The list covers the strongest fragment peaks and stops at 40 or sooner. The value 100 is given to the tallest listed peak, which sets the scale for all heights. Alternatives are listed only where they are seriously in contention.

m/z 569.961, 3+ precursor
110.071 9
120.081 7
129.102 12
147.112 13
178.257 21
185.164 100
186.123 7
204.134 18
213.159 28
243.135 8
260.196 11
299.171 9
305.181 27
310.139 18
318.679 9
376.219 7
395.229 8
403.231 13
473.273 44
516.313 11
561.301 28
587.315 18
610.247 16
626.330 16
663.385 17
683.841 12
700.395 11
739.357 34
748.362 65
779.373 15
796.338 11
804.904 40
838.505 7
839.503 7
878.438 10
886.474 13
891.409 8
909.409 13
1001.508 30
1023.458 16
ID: VIEDLHDWINPATGK
P(correct): 99%
Chemical formula: C77H118N20O24
Calculated monoisotopic mass: 1706.8628 Da
Explained intensity: 67%
Cleavages seen: 13 of 14
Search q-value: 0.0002
Order not shown by the fragments: L5-H6
Peak annotations:
185.164	a2+
748.362	y13++
473.273	y5+
804.904	y14++
739.357	y13-H2O++
1001.508	y9+
213.159	b2+
305.181	y3+
204.134	y2+
587.315	y6+
626.330	y11++
886.474	y8+
147.112	y1+
683.841	y12++
129.102	y1-H2O+
700.395	y7+
110.071	imm H
243.135	internal IE
376.219	y4+
186.123	y2-H2O+

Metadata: Sample details: organism: Saccharomyces cerevisiae. The digesting enzyme was trypsin. Tandem mass spectra were obtained by HCD.